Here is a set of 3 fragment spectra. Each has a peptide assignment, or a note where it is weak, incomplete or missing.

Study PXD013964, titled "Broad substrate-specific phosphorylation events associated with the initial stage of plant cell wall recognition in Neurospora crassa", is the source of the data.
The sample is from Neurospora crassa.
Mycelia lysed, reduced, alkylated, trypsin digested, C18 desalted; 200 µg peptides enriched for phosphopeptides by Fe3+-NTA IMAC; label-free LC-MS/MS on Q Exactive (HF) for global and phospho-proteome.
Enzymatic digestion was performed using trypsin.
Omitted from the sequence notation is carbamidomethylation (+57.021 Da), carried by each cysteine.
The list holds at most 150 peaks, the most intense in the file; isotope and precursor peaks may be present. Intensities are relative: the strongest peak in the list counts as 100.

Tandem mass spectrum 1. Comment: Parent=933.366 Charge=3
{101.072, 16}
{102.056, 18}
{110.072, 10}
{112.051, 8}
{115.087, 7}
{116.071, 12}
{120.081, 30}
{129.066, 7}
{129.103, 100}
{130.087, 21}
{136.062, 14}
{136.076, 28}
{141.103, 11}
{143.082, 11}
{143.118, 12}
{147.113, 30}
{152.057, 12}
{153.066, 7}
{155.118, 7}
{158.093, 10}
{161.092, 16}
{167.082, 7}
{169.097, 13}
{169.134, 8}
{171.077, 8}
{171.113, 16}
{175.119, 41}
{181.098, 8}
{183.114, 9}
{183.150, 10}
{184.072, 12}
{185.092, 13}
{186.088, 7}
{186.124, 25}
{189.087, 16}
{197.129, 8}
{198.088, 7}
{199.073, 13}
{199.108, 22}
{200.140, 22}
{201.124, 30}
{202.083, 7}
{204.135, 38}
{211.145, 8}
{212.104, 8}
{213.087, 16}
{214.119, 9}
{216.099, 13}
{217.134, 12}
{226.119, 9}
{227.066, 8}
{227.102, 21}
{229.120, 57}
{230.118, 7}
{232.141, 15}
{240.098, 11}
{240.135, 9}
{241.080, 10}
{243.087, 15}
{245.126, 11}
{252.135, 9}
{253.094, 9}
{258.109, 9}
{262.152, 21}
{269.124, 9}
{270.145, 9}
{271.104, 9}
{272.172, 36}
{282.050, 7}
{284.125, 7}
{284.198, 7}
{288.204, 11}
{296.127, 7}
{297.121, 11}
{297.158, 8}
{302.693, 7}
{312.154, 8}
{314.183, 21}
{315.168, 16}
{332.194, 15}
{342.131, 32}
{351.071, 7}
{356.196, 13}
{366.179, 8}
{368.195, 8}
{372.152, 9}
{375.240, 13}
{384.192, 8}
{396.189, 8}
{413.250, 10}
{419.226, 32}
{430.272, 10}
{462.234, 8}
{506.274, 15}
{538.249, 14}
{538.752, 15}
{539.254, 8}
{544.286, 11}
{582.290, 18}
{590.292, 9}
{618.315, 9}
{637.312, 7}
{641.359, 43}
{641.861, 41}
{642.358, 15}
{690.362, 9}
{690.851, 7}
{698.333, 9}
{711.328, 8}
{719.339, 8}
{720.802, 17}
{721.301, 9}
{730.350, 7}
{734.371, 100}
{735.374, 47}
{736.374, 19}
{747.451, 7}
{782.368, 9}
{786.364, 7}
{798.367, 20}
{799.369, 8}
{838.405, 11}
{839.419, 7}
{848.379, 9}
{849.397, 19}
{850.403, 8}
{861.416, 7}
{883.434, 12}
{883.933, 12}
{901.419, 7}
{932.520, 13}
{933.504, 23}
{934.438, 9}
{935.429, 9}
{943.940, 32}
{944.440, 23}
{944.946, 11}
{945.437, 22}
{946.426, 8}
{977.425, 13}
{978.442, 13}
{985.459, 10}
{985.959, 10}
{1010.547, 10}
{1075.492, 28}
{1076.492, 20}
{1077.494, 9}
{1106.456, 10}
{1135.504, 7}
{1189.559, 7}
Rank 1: TSNS[Phospho]M[Oxidation]NT[Phospho]PNSERNPFFSEYSQGK
Conf.: high
Could also be: TS[Phospho]NSM[Oxidation]NT[Phospho]PNSERNPFFSEYSQGK, very low
Peak assignments under the best match:
147.113 y1 +K
204.135 y2 +G
332.194 y3 +Q
419.226 y4 +S
582.290 y5 +Y
711.328 y6 +E
798.367 y7 +S
1189.559 y10 +PFF
730.350 y12^2+ +RN
943.940 y16^2+
189.087 b2 +TS
129.103 y1-H2O
130.087 y1-NH3
186.124 y2-H2O
314.183 y3-H2O
315.168 y3-NH3
786.364 y13-NH3^2+
935.429 y16-NH3^2+
985.459 y17-H3PO4^2+
171.077 b2-H2O
372.152 b4-H3PO4
161.092 a2
101.072 Imm-Q
102.056 Imm-E
120.081 Imm-F
136.076 Imm-Y
799.369 y7 isotope
944.440 y16^2+ isotope
944.946 y16^2+ 2nd isotope
985.959 y17-H3PO4^2+ isotope

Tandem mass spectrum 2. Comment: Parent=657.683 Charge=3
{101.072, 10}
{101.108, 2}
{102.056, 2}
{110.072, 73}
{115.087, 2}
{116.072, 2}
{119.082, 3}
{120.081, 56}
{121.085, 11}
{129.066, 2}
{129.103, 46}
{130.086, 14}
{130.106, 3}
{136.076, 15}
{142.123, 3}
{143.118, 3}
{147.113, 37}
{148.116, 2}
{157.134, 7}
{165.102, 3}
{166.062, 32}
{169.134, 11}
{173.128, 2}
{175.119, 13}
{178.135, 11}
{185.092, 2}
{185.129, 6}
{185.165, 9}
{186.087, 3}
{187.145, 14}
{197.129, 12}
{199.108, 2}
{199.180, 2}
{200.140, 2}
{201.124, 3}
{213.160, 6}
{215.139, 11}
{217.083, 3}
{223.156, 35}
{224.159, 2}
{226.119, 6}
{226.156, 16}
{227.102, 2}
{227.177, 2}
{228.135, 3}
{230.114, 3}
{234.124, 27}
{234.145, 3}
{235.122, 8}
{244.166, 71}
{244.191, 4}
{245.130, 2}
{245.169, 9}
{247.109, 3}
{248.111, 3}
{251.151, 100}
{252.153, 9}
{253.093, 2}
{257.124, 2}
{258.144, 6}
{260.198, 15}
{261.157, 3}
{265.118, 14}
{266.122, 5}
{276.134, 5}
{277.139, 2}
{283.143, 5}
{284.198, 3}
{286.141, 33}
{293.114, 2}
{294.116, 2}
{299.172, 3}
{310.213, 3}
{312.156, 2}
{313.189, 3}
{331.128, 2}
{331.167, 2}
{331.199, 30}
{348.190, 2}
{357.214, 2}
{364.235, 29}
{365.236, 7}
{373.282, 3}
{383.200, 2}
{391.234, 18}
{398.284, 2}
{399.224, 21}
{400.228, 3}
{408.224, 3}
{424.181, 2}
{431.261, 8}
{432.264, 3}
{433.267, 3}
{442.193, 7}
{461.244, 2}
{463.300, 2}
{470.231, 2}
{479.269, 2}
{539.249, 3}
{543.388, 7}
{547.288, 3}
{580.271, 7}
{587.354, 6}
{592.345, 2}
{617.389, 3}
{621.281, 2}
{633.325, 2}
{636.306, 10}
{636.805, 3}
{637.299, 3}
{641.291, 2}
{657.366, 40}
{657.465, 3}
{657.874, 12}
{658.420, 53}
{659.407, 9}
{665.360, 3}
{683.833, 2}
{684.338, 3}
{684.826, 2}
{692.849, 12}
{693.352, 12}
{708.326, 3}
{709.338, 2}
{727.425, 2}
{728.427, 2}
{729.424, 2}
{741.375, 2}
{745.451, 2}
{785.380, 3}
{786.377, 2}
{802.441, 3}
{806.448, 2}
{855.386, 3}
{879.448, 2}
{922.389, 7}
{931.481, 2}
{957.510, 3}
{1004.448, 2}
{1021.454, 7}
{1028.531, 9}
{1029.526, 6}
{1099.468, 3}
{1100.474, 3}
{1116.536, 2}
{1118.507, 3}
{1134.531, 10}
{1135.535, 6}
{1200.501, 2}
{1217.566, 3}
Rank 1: LHIVEVDHPETNPVFPK
Conf.: very high
Peak assignments:
147.113 y1 +K
244.166 y2 +P
391.234 y3 +F
587.354 y5 +PV
802.441 y7 +TN
931.481 y8 +E
1028.531 y9 +P
251.151 b2 +LH
364.235 b3 +I
463.300 b4 +V
592.345 b5 +E
806.448 b7 +VD
692.849 b12^2+
741.375 b13^2+ +P
129.103 y1-H2O
130.086 y1-NH3
226.156 y2-H2O
684.338 b12-NH3^2+
223.156 a2
169.134 int. PV-CO
185.165 int. IV-CO
197.129 int. PV
199.108 int. PE-CO
213.160 int. IV
227.102 int. PE
245.130 int. FP
253.093 int. DH
442.193 int. PETN
539.249 int. PETNP
101.108 Imm-K
102.056 Imm-E
110.072 Imm-H
120.081 Imm-F
121.085 Imm-F isotope
130.106 y1-H2O isotope
148.116 y1 isotope
224.159 a2 isotope
245.169 y2 isotope
252.153 b2 isotope
365.236 b3 isotope
693.352 b12^2+ isotope
1029.526 y9 isotope

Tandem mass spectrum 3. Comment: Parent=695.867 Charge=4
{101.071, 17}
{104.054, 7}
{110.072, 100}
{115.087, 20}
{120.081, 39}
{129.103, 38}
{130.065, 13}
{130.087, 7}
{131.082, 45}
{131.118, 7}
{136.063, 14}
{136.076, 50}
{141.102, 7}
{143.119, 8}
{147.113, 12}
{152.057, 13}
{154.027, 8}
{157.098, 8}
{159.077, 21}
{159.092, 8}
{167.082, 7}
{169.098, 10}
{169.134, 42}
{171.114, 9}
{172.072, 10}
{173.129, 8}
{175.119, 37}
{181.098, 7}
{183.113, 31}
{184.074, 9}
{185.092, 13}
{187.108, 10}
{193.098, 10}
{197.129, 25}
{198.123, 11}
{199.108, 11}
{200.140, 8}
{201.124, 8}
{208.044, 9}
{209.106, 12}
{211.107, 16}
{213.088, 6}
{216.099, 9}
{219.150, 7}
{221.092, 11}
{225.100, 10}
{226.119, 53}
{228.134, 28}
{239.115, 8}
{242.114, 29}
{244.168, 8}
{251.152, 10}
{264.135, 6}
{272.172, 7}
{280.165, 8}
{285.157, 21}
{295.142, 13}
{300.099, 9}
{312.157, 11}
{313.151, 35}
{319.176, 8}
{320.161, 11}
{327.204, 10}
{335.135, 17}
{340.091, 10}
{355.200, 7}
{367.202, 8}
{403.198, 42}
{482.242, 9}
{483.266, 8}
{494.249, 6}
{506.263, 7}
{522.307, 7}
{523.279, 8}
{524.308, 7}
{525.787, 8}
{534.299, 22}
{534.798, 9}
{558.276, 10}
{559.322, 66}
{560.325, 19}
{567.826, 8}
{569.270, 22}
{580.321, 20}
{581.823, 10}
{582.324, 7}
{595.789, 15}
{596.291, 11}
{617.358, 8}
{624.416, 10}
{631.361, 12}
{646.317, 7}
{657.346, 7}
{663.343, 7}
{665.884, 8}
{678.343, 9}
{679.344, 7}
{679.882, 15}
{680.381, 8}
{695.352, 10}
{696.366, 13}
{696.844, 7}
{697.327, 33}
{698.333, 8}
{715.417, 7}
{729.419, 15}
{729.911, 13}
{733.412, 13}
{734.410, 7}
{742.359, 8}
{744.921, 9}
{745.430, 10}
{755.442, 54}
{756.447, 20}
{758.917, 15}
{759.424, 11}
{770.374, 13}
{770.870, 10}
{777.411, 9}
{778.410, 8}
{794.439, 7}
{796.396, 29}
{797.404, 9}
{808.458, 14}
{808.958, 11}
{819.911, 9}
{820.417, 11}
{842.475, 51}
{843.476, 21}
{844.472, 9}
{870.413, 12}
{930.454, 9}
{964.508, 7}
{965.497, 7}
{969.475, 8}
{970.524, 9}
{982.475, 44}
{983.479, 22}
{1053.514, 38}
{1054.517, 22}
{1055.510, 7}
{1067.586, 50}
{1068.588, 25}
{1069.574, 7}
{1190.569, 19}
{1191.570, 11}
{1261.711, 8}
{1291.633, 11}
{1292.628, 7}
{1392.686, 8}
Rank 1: SAT[Phospho]LDAASKRPVISHVPQSPVPSSIR
Conf.: low
Could also be: S[Phospho]ATLDAASKRPVISHVPQSPVPSSIR, very low; SATLDAASKRPVIS[Phospho]HVPQSPVPSSIR, very low; SATLDAAS[Phospho]KRPVISHVPQSPVPSSIR, very low
Peak assignments under the best match:
175.119 y1 +R
559.322 y5
280.165 y5^2+
755.442 y7 +PV
842.475 y8 +S
970.524 y9 +Q
1067.586 y10 +P
534.299 y10^2+
159.077 b2 +SA
340.091 b3 +T[Phospho]
525.787 y10-NH3^2+
242.114 b3-H3PO4
355.200 b4-H3PO4
758.917 b15-H3PO4^2+
808.458 b16-H3PO4^2+
1053.514 b20-NH3^2+
131.082 a2
295.142 int. PQS-H2O
313.151 int. PQS
101.071 Imm-Q
110.072 Imm-H
534.798 y10^2+ isotope
560.325 y5 isotope
756.447 y7 isotope
759.424 b15-H3PO4^2+ isotope
808.958 b16-H3PO4^2+ isotope
843.476 y8 isotope
844.472 y8 2nd isotope
1068.588 y10 isotope